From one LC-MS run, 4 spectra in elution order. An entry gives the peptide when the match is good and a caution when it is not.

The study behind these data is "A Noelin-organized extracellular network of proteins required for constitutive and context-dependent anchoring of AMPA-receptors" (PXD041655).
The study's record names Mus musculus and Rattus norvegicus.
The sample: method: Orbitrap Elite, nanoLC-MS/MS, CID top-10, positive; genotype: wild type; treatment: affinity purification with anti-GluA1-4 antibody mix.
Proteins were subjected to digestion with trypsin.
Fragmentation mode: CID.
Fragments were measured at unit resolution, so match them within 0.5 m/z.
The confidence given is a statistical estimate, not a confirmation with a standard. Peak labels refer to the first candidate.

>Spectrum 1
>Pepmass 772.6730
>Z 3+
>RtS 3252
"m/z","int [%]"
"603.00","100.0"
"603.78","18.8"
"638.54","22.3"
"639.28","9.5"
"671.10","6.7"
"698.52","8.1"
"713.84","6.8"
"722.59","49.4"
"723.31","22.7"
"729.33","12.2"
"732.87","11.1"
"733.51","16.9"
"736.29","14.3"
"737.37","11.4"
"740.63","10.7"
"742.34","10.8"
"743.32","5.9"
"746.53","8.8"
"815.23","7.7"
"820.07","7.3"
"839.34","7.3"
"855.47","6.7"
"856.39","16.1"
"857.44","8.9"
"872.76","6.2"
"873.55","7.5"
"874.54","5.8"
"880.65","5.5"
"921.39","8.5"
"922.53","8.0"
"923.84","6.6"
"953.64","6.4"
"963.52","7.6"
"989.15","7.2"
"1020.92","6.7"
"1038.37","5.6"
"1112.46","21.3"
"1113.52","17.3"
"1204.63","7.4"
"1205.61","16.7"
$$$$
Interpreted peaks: y6 (736.29); y8 (921.39); y10 (1204.63); y10^2+ (603.00); y11^2+ (638.54); y13^2+ (722.59); b12 (1112.46); b14^2+ (698.52); b8-NH3 (742.34); b9-H2O (855.47); b9-NH3 (856.39); b8-NH3 isotope (743.32); b9-NH3 isotope (857.44); b12 isotope (1113.52)
Assignment: GNAGDC(cam)LANPAAPWGQGIDM(ox)ER (90%)
Intensity explained: 55%
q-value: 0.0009

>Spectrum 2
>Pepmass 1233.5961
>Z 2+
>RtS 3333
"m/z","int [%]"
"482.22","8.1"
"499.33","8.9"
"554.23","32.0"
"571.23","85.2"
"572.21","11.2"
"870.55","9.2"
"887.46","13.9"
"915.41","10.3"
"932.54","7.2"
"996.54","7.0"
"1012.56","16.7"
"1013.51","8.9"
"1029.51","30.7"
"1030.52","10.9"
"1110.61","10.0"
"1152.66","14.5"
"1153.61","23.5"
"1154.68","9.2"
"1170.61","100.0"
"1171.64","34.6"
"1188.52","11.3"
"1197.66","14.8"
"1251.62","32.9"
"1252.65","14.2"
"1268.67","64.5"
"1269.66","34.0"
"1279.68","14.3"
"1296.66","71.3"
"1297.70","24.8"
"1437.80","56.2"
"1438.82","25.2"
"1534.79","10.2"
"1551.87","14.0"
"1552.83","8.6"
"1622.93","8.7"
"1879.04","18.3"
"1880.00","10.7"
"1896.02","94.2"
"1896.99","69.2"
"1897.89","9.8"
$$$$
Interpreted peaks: y8 (887.46); y10 (1170.61); y11 (1269.66); y13 (1437.80); y14 (1551.87); y15 (1622.93); y17 (1896.02); b6 (571.23); b9 (915.41); b10 (1029.51); b12 (1197.66); b13 (1296.66); y8-NH3 (870.55); y10-H2O (1152.66); y10-NH3 (1153.61); y14-NH3 (1534.79); y17-NH3 (1879.04); y18-H2O^2+ (996.54); b6-NH3 (554.23); b10-NH3 (1012.56); b13-NH3 (1279.68); a13 (1268.67); b6 isotope (572.21); b10-NH3 isotope (1013.51); b10 isotope (1030.52); y10-NH3 isotope (1154.68); y10 isotope (1171.64); b13 isotope (1297.70); y13 isotope (1438.82); y14 isotope (1552.83); y17-NH3 isotope (1880.00); y17 isotope (1896.99)
Assignment: RGNAGDC(cam)LANPAVPWGQGVEIER (90%)
Intensity explained: 90%
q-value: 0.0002

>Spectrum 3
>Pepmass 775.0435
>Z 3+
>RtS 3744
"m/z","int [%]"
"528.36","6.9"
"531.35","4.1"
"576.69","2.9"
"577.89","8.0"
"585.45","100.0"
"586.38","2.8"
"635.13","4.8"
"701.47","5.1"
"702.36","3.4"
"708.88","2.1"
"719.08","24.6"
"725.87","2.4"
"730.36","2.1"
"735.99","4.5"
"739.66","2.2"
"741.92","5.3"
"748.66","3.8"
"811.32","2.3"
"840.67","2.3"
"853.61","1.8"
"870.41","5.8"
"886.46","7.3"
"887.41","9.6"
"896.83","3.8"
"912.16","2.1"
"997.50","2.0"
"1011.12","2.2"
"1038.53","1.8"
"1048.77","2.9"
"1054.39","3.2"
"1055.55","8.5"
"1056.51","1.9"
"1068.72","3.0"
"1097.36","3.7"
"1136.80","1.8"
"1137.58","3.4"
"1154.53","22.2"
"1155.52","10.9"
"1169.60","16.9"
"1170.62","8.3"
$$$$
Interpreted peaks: y10 (887.41); y14 (1169.60); y14^2+ (585.45); b14 (1055.55); b15 (1154.53); b15^2+ (577.89); b19^2+ (719.08); b26^2+ (1011.12); y12-H2O (997.50); b14 isotope (1056.51); b15 isotope (1155.52); y14 isotope (1170.62)
Assignment: MAAAATAGPGAGAGVPGAGGGGGAREGAR (60%)

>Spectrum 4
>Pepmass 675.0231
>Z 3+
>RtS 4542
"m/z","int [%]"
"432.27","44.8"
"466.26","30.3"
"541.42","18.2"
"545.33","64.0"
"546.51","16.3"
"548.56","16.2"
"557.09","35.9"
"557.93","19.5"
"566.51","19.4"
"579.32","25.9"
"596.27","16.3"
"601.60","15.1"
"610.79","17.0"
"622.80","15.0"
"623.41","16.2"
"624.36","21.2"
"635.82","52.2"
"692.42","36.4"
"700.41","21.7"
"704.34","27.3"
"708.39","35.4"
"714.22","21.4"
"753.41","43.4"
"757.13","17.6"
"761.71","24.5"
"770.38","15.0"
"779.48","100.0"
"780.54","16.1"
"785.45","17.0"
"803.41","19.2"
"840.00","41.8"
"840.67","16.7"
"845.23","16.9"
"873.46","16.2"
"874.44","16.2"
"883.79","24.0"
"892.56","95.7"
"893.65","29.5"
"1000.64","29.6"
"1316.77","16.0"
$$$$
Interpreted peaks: y4 (466.26); y5 (579.32); y6 (692.42); y7 (779.48); y8 (892.56); y11^2+ (610.79); y15^2+ (840.00); y16^2+ (883.79); b6 (704.34); b7 (803.41); b10^2+ (566.51); b11^2+ (622.80); b15^2+ (845.23); b16^2+ (873.46); b7-H2O (785.45); y7 isotope (780.54); y8 isotope (893.65)
Assignment: EQSPYVVQSIISLIMGMK (99%)
Intensity explained: 48%
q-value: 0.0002
Protein match: Protein furry homolog (Fry, E9Q8I9)
Location: 258-275